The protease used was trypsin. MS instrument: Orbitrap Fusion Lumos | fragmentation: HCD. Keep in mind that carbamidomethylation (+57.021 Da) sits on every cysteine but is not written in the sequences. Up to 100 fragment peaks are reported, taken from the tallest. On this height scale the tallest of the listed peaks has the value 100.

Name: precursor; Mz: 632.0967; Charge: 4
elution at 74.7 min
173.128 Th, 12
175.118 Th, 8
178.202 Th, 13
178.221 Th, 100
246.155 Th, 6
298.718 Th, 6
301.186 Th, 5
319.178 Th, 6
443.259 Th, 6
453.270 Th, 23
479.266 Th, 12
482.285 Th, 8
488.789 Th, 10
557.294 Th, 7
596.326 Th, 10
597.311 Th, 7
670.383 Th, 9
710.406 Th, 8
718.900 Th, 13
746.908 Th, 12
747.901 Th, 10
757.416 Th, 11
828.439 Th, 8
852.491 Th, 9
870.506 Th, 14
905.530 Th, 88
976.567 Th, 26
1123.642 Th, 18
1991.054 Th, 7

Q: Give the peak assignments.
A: {"y8": 905.530, "y9": 976.567, "y8++": 453.270, "y10": 1123.642, "b7": 870.506, "y14++": 746.908, "a2": 173.128, "y13+++": 479.266, "b6": 757.416, "y5": 596.326, "y9++": 488.789, "b7-H2O": 852.491, "y1": 175.118, "y15++": 828.439, "y4": 482.285, "b3": 443.259, "y2": 246.155}

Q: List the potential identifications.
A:
* SLK[+114.0429]SVQLYGPTNFAPVINHVAR [firm, 99%]

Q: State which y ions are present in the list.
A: y1, y2, y4, y5, y8, y9, y10, y13, y14 and y15.

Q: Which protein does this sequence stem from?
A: Copine-8 (CPNE8, Q86YQ8), residues 403 to 424.

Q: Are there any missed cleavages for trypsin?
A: Zero missed sites.

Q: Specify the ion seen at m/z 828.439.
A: Ion y15++ is the peak at m/z 828.439: the last 15 residues (YGPTNFAPVINHVAR), charge 2+.